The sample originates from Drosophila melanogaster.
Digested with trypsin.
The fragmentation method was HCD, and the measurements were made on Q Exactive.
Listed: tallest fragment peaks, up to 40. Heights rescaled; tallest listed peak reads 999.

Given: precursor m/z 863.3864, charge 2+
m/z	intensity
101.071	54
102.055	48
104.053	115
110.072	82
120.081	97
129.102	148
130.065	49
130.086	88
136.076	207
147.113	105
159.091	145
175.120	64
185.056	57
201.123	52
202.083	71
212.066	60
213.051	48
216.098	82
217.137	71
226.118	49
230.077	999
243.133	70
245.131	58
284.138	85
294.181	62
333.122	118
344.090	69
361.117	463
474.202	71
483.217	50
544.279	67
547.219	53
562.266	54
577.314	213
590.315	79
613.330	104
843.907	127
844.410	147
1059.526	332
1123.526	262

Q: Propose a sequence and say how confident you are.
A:
1. DNMLEPSTNM[Oxidation]PWFK (95%)

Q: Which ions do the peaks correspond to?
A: 230.077 is b_2, 361.117 is b_3, 1059.526 is y_9-CH4SO, 1123.526 is y_9, 577.314 is y_4, 129.102 is y_1-H2O, 159.091 is imm(W), 333.122 is a_3, 104.053 is imm(M), 147.113 is y_1, 120.081 is imm(F), 130.086 is y_1-NH3, 284.138 is int PW, 216.098 is int TN, 202.083 is a_2, 474.202 is b_4, 217.137 is int ML-CO, 243.133 is int LE, 344.090 is b_3-NH3, 294.181 is y_2, 212.066 is b_2-H2O, 245.131 is int ML, 562.266 is y_9++, 547.219 is int PSTNM[Oxidation], 213.051 is b_2-NH3, 102.055 is imm(E)

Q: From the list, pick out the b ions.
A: b2, b3 and b4.

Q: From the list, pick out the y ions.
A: y1, y2, y4 and y9.

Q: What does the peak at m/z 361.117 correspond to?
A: m/z 361.117, ion b_3, the first 3 residues (DNM), charge 1+.

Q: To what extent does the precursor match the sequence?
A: Theory gives m/z 863.3842; the error is then +2.6 ppm.